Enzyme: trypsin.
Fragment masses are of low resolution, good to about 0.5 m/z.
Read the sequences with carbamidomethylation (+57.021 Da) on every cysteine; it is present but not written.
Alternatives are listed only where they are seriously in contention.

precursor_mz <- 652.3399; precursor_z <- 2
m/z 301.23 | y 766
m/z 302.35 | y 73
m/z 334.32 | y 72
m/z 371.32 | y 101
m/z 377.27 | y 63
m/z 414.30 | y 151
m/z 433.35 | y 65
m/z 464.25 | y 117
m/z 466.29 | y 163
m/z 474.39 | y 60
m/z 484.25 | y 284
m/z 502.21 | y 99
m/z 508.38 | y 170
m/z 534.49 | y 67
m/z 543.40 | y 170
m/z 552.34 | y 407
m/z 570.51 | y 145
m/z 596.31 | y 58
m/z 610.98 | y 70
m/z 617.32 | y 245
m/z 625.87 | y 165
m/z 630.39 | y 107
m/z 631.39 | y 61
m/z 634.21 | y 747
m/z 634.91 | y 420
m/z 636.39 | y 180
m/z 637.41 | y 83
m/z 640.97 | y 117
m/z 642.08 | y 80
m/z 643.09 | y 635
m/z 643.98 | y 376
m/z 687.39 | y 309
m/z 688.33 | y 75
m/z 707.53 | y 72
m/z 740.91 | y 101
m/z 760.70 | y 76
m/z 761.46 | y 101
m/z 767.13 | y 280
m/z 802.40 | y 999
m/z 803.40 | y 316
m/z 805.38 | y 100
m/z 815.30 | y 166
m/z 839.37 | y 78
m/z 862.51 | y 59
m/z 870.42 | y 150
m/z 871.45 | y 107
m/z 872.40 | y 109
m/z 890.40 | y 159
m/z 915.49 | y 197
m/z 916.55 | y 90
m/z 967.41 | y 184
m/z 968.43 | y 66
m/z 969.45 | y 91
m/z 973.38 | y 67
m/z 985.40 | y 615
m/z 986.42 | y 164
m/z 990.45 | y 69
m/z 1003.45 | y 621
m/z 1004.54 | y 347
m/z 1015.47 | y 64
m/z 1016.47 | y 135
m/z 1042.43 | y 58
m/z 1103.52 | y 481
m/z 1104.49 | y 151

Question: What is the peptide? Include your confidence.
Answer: SISTIDGSELPGK
Certainty: very high
Competing matches: none

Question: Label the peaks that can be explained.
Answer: 301.23 [y3], 414.30 [y4], 474.39 [a5], 484.25 [b5-H2O], 502.21 [b5], 543.40 [y5], 552.34 [y11(2+)], 617.32 [b6], 630.39 [y6], 643.09 [precursor-H2O(2+)], 687.39 [y7], 688.33 [y7 isotope], 761.46 [b8], 802.40 [y8], 803.40 [y8 isotope], 862.51 [a9], 872.40 [b9-H2O], 890.40 [b9], 915.49 [y9], 916.55 [y9 isotope], 1003.45 [b10], 1004.54 [b10 isotope], 1016.47 [y10], 1103.52 [y11], 1104.49 [y11 isotope]

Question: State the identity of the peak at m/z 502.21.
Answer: m/z 502.21 is assigned as b5, that is, the first 5 residues (SISTI), charge 1+.